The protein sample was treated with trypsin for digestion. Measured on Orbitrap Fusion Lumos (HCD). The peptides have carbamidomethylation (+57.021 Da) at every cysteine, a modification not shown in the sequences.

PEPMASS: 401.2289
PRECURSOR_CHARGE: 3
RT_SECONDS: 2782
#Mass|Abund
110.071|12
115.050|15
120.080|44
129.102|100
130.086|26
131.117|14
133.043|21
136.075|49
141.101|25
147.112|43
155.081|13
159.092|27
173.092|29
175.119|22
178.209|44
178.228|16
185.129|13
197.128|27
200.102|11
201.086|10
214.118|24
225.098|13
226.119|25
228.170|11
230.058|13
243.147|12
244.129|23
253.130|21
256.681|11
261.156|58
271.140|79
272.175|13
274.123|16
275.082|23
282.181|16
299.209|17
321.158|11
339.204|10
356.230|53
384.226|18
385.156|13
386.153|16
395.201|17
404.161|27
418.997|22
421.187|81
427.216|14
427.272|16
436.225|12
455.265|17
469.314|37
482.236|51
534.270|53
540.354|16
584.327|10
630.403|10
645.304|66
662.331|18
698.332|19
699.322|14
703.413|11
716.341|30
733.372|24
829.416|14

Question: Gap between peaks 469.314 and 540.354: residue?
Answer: Gap 71.040: alanine (A), residue mass 71.037.

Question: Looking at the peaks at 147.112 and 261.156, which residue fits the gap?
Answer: The interval measures 114.044 and matches asparagine (N), residue mass 114.043.

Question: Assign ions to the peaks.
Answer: {"y1-18": 129.102, "y3": 421.187, "y5-17": 645.304, "y2": 261.156, "y4": 534.270, "b2": 356.230, "y1": 147.112, "b3": 469.314, "y6-17": 716.341, "y3-17": 404.161, "y1-17": 130.086, "y6": 733.372, "y2-17": 244.129, "imm C(cam)": 133.043, "y5": 662.331, "b4": 540.354, "y7-17": 829.416, "y2-18": 243.147, "b2-17": 339.204}

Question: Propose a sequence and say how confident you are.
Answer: LK[+114.0429]IAQLCNK
Match probability: 99%
Close rivals: nothing close

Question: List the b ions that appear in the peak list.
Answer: b2, b3 and b4.

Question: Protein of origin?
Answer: Trifunctional purine biosynthetic protein adenosine-3 (GART, P22102), residues 500 to 508.